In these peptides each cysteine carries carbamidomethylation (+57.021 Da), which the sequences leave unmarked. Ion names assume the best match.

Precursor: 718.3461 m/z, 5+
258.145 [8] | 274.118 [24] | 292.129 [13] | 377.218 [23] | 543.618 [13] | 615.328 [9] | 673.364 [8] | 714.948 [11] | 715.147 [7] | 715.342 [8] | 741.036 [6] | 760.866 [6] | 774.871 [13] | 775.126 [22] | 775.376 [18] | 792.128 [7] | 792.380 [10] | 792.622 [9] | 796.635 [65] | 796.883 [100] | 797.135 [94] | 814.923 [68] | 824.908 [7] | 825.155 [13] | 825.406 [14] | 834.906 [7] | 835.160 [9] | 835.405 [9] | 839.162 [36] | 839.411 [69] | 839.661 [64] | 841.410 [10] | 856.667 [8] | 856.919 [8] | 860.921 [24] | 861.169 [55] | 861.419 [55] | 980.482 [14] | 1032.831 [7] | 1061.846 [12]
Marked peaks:
- y2-NH3+, 258.15
- b3-H2O+, 274.12
- b3+, 292.13
- y16+++, 543.62
- y18+++, 615.33
- y13++, 673.36
- y16++, 814.92
- y29+++, 1032.83
- y30+++, 1061.85
Peptide: FSGISGTSDSKWDNFDSKPGESRPIPGSSAFAQK, 60%; else another sequence or form, 40%

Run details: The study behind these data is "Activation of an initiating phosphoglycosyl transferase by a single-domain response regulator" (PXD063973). Species: Myxococcus xanthus DK 1622. Peptides were produced with trypsin as the protease. Which instrument and fragmentation? Orbitrap Exploris 480 and HCD.